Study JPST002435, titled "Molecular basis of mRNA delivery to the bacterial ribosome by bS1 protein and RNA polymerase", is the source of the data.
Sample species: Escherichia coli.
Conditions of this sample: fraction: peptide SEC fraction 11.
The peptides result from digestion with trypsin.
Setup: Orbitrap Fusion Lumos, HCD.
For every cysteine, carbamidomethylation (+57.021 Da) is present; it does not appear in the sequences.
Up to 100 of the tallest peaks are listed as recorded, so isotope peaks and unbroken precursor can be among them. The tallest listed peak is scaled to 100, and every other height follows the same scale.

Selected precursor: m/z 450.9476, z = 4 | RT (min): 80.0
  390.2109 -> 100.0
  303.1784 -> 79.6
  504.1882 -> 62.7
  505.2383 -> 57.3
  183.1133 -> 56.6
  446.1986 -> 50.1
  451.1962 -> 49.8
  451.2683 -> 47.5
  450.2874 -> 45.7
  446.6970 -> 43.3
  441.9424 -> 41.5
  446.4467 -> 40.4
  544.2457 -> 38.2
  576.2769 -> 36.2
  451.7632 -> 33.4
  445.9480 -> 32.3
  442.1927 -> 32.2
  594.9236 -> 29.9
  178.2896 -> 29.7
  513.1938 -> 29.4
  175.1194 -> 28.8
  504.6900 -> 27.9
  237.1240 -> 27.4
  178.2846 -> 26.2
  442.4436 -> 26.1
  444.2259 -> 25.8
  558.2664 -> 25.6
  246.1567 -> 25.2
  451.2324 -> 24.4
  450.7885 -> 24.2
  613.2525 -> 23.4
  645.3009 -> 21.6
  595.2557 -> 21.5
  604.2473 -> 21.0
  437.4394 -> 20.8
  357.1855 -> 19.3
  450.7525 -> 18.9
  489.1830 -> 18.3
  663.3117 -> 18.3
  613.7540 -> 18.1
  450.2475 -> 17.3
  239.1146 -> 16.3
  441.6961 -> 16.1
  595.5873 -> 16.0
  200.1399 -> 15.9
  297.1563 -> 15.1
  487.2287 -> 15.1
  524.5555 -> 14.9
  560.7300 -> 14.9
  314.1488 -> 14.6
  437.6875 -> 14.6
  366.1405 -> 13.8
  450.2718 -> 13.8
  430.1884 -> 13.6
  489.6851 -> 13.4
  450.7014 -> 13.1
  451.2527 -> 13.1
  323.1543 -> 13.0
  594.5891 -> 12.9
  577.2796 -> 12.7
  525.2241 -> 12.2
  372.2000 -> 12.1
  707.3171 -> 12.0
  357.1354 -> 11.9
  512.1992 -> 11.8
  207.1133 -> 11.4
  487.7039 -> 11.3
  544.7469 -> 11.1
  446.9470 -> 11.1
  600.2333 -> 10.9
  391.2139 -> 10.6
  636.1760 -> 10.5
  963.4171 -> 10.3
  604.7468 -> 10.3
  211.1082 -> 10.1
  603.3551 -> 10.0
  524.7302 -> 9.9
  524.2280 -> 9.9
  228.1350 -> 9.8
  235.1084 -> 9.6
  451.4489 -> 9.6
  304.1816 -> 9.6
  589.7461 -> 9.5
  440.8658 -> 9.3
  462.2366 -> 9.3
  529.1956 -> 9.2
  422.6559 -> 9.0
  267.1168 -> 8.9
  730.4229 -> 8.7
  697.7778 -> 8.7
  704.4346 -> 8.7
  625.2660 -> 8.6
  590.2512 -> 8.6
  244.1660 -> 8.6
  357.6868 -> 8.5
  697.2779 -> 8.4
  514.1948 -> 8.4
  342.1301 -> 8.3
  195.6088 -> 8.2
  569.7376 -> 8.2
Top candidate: QVSFNSIYMMADSGAR with an aluminium ion in place of three protons (+23.958 Da); the site is not settled, probability 90%
Protein match: DNA-directed RNA polymerase subunit beta' (rpoC, P0A8T8) | Taxon: Escherichia coli | Measured neutral mass: 1799.761 Da
Explained peaks: y1 at 175.12, y4(2+) at 195.61, a2 at 200.14, internal SF-28 at 207.11, b2-17 at 211.11, b2 at 228.14, internal SF at 235.11, y2 at 246.16, b3-18 at 297.16, y3 at 303.18, y3 isotope at 304.18, y7-18(2+) at 357.14, y7(2+) at 366.14, y4-18 at 372.20, y4 at 390.21, y4 isotope at 391.21, y8-18(2+) at 422.66, b4-18 at 444.23, p-18(4+) at 446.45, p-18(4+) isotope at 446.70, p-18(4+) 2nd isotope at 446.95, b4 at 462.24, y9-18(2+) at 504.19, y9-18(2+) isotope at 504.69, y9(2+) at 513.19, y5 at 529.20, b5-18 at 558.27, y10-18(2+) at 560.73, y10(2+) at 569.74, b5 at 576.28, b5 isotope at 577.28, y6 at 600.23, y11-18(2+) at 604.25, y11-18(2+) isotope at 604.75, y11(2+) at 613.25, y11(2+) isotope at 613.75, b6-18 at 645.30, b6 at 663.31